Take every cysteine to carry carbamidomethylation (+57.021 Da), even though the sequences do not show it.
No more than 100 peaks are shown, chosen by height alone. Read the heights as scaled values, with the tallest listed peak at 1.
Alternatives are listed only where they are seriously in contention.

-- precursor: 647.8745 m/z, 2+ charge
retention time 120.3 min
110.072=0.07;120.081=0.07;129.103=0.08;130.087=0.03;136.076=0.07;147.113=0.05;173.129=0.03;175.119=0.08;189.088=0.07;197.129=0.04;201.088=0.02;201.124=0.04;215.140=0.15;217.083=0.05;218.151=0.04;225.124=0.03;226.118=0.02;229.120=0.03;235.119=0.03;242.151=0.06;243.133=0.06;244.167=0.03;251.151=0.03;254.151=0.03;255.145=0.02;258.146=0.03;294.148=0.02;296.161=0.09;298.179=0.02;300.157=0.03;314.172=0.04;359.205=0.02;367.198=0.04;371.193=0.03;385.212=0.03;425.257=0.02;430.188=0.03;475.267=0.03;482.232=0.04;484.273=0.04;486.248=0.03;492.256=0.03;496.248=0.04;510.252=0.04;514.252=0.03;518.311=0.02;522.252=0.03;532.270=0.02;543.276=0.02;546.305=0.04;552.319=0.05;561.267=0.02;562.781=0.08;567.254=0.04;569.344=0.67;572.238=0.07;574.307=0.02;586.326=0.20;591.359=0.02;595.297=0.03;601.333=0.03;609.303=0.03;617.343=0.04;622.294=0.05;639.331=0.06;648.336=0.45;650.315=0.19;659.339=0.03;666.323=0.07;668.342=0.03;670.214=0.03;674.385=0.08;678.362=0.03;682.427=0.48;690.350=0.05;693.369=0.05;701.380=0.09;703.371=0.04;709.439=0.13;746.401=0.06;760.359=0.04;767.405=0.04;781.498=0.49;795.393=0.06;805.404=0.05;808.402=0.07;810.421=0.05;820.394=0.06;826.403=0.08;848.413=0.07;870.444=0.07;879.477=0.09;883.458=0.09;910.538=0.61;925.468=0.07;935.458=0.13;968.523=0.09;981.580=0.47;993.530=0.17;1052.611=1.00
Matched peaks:
ion	m/z
int IS-CO	173.129
y1	175.119
int AE	201.088
int IS	201.124
a2	215.140
b2-H2O	225.124
int EV	229.120
b2	243.133
y2-NH3	255.145
b3-H2O	296.161
int PIS	298.179
int AEV	300.157
b3	314.172
y3	359.205
b4-H2O	367.198
int AAEV	371.193
b4	385.212
b5	514.252
y5-NH3	552.319
y5	569.344
y6	682.427
y7	781.498
y8	910.538
y9	981.580
y10	1052.611
Proposed peptide: EIAAEVLPISPR
Conf.: very strong
Modifications: none
Elemental formula: C58H99N15O18
Error: +4.0 ppm
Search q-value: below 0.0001
Protein's organism: Toxoplasma gondii
Measured neutral mass: 1293.734 Da
Residues whose order the peaks leave open: E1-I2, P8-I9, S10-P11

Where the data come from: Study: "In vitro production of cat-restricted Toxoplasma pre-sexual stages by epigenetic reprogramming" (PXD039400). Species in the dataset: Homo sapiens and Toxoplasma gondii RH. Recorded for this sample: strain: RH AP2XII-1 mAID / AP2XI-2 mAID; material: infected human foreskin fibroblast cells; genotype: AP2XII-1 and AP2XI-2 conditional double knockdown (auxin-inducible degron); treatment: indole-3-acetic acid (AP2 depletion); time: 48 h; medium: DMEM with 10% fetal bovine serum. The proteins underwent trypsin digestion. The mass spectrometer used for acquisition was Q Exactive HF.